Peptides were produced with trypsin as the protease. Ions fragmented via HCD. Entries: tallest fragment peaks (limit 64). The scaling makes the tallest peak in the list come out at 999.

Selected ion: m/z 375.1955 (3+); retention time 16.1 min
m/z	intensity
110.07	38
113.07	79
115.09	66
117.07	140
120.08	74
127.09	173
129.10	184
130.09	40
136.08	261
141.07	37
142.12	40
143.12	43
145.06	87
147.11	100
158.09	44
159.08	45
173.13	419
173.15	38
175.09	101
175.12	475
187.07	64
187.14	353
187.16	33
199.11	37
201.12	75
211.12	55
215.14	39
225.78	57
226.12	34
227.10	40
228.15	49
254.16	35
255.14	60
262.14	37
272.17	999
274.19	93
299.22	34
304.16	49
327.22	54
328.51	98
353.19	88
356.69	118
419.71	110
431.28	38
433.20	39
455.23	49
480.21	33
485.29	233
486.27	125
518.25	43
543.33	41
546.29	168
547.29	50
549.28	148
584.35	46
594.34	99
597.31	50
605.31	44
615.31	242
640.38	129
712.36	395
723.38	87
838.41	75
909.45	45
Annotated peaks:
y(1) +R: 175.12
y(3) +QK: 431.28
y(4) +Y: 594.34
y(5) +E: 723.38
y(6) +D: 838.41
y(6)^2: 419.71
y(7) +A: 909.45
y(7)^2: 455.23
b(2) +TI: 215.14
y(1)-NH3: 158.09
y(5)-H2O^2: 353.19
a(2): 187.14
Imm-Y: 136.08
Call: TIADEYQKR (high, 99%)
Theoretical neutral mass: 1122.5669 Da | Precursor error: -2.0 ppm | Precursor neutral mass: 1122.565 Da